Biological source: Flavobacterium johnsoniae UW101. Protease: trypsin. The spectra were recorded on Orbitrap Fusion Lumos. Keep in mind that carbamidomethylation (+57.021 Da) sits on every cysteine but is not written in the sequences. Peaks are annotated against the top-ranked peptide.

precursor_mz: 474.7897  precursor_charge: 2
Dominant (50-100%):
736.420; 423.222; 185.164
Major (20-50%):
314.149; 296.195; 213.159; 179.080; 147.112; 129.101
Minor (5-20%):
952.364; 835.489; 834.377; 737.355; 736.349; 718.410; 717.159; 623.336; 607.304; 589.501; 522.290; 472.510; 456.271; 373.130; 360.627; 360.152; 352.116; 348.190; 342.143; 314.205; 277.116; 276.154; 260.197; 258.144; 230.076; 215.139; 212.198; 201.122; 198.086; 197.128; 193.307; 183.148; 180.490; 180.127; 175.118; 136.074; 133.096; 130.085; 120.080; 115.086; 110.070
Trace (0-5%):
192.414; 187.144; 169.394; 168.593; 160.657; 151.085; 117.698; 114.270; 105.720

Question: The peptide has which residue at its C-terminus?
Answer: Residue: lysine (K).

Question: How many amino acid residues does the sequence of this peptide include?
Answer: Peptide length = 8 residues.

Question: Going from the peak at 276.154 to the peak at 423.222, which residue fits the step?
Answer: The match is phenylalanine (F): gap 147.068, residue mass 147.068.

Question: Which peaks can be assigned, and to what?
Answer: 147.112 (y1 +K), 276.154 (y2 +E), 423.222 (y3 +F), 522.290 (y4 +V), 623.336 (y5 +T), 736.420 (y6 +L), 835.489 (y7 +V), 213.159 (b2 +IV), 129.101 (y1-H2O), 130.085 (y1-NH3), 258.144 (y2-H2O), 718.410 (y6-H2O), 185.164 (a2), 187.144 (int LT-CO), 197.128 (int LT-H2O), 201.122 (int TV), 215.139 (int LT), 277.116 (int FE), 296.195 (int VLT-H2O), 314.205 (int VLT), 348.190 (int TVF), 120.080 (immonium F)

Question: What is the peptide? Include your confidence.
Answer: IVLTVFEK
Reliability: 0.99
Next best: n/a

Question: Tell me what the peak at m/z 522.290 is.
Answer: m/z 522.290 is identified as y4, representing the last 4 residues (VFEK), charge 1+.